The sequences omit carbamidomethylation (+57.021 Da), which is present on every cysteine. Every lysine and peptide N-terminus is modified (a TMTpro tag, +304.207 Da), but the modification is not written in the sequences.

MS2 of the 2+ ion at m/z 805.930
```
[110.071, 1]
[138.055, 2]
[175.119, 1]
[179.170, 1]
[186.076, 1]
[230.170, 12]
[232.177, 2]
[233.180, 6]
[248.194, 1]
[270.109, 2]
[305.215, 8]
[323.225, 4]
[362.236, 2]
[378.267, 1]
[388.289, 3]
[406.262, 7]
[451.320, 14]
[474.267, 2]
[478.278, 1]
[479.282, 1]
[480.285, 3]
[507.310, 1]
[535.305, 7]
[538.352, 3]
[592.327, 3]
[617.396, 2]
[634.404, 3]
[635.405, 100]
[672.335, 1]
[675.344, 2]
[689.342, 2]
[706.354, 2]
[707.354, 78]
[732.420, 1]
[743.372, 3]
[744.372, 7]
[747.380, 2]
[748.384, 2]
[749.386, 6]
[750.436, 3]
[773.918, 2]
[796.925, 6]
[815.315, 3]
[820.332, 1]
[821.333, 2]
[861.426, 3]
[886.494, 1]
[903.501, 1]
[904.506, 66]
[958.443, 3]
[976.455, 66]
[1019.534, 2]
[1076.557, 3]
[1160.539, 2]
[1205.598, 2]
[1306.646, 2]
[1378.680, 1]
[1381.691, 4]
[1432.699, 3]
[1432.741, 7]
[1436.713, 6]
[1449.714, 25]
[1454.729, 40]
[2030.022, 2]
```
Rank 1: TEGDPGDPSK - confident, 99%
Molecular formula: C56[13C]14H113N13[15N]4O25 | Share of listed intensity explained: 69% | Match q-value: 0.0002 | Neutral mass: 1609.845 Da | Order taken from the database: P5-G6
Interpreted peaks: 451.320 is y1+, 538.352 is y2+, 635.405 is y3+, 750.436 is y4+, 904.506 is y6+, 1019.534 is y7+, 1076.557 is y8+, 1205.598 is y9+, 406.262 is b1+, 535.305 is b2+, 592.327 is b3+, 707.354 is b4+, 861.426 is b6+, 976.455 is b7+, 1160.539 is b9+, 617.396 is y3-H2O+, 732.420 is y4-H2O+, 886.494 is y6-H2O+, 689.342 is b4-H2O+, 958.443 is b7-H2O+, 378.267 is a1+, 507.310 is a2+, 796.925 is parent-H2O++, 270.109 is internal-GDP, 305.215 is intact tag

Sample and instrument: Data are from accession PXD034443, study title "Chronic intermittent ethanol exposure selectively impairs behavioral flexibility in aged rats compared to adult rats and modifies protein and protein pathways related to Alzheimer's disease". In terms of species, the sample is from Rattus norvegicus. Experimental condition: material: hippocampus; time: young adult (8 weeks old at start); tmt mix: ethanol gavage and water gavage rats; fraction: 12. Digestion of the proteins employed trypsin. Note that the instrument was Q Exactive HF.